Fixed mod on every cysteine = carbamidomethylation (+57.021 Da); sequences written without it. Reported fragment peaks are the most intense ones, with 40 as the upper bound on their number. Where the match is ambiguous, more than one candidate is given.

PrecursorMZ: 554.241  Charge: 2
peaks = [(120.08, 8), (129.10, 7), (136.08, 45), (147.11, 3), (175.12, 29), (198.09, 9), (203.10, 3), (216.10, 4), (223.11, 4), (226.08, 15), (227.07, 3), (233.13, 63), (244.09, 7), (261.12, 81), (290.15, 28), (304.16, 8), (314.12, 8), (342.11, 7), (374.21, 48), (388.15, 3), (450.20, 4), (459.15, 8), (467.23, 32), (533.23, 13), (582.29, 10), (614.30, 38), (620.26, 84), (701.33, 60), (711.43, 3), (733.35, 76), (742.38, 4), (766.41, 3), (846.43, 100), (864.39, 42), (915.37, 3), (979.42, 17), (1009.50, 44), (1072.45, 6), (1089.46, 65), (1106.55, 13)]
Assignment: QDYSFYER
Estimated probability: 0.99
PTMs: none
Chemical formula: C50H66N12O17
Calculated monoisotopic mass: 1106.4669 Da
Explained intensity: 31%
Cleavages seen: 7 of 7
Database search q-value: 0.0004
Order taken from the database: none
What each peak is:
immonium F 120.08
immonium Y 136.08
y1 175.12
a2 216.10
b2-H2O 226.08
b2-NH3 227.07
b2 244.09
y2 304.16
y3-NH3 450.20
y3 467.23
y4 614.30
y5 701.33
y6 864.39
y7 979.42

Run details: Species listed for the study: Spodoptera frugiperda and Trichoplusia ni. Sample details: strain: High Five; material: cells; extract: tryptic peptides, high pH reversed-phase prefractionated; method: MaxQuant Andromeda peak list, HCD FTMS. The protease here was trypsin. The peak lists were processed by MaxQuant, which moves fragments of known charge to their 1+ m/z.